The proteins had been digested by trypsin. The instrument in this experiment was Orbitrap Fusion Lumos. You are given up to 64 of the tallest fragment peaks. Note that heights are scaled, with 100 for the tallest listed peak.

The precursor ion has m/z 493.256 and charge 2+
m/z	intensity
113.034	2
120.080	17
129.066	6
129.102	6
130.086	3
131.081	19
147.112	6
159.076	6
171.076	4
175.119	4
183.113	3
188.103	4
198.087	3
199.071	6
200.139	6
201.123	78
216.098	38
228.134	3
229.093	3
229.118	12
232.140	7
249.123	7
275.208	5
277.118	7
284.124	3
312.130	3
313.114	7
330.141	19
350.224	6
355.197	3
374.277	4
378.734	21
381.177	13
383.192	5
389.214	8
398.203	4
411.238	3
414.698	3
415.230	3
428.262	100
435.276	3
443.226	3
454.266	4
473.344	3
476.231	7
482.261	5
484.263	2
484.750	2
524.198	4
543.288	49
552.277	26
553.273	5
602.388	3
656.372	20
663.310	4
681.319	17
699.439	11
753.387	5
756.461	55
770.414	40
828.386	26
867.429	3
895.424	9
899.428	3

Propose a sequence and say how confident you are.
TNNIDPVGR, very strong, 99%

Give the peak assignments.
175.12 → y(1)+
188.10 → a(2)+
198.09 → b(2)-H2O+
199.07 → b(2)-NH3+
200.14 → internal-NI-CO
201.12 → internal-ID-CO
216.10 → b(2)+
228.13 → internal-NI
229.09 → internal-NN
229.12 → internal-ID
232.14 → y(2)+
312.13 → b(3)-H2O+
313.11 → b(3)-NH3+
330.14 → b(3)+
411.24 → y(4)-NH3+
415.23 → a(4)+
428.26 → y(4)+
443.23 → b(4)+
543.29 → y(5)+
656.37 → y(6)+
753.39 → y(7)-NH3+
770.41 → y(7)+
867.43 → y(8)-NH3+